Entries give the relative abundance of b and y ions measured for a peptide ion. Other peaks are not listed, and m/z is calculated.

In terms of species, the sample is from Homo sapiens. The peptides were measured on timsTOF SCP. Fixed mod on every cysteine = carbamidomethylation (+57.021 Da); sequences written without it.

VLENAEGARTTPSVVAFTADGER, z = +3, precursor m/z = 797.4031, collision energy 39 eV
342.202|60 [b3]
361.183|56 [y3]
456.245|45 [b4]
476.210|24 [y4]
521.270|75 [b10 2+]
527.282|34 [b5]
547.247|71 [y5]
571.794|81 [b11 2+]
620.320|66 [b12 2+]
648.295|55 [y6]
656.325|71 [b6]
663.836|75 [b13 2+]
713.370|100 [b14 2+]
762.904|52 [b15 2+]
795.363|48 [y7]
798.423|71 [b16 2+]
803.913|36 [y15 2+]
866.400|49 [y8]
867.942|68 [y17 2+]
932.463|69 [y18 2+]
940.485|26 [b9]
965.469|41 [y9]
967.982|40 [y19 2+]
1025.003|65 [y20 2+]
1089.525|47 [y21 2+]
1142.580|25 [b11]
1326.665|31 [b13]
1425.733|5 [b14]

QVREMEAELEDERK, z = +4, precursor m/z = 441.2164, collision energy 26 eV
303.214|48 [y2]
338.667|30 [y5 2+]
387.184|43 [b6 2+]
395.209|47 [y6 2+]
432.257|100 [y3]
459.730|37 [y7 2+]
495.249|59 [y8 2+]
513.278|21 [b4]
547.283|53 [y4]
559.770|43 [y9 2+]
625.290|61 [y10 2+]
644.318|24 [b5]
676.326|47 [y5]
773.361|21 [b6]
789.410|37 [y6]
817.396|37 [y13 2+]
844.398|21 [b7]
973.441|30 [b8]

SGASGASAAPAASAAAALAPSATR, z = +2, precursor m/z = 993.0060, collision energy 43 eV
216.098|78 [b3]
276.167|42 [y2]
431.188|18 [b6]
434.236|79 [y4]
518.221|40 [b7]
531.289|68 [y5]
589.258|52 [b8]
602.326|75 [y6]
660.295|100 [b9]
715.410|63 [y7]
757.348|49 [b10]
786.447|54 [y8]
828.385|32 [b11]
857.484|30 [y9]
899.422|27 [b12]
928.521|70 [y10]
986.454|42 [b13]
999.558|68 [y11]
1086.590|38 [y12]
1270.602|47 [b17]
1325.717|35 [y15]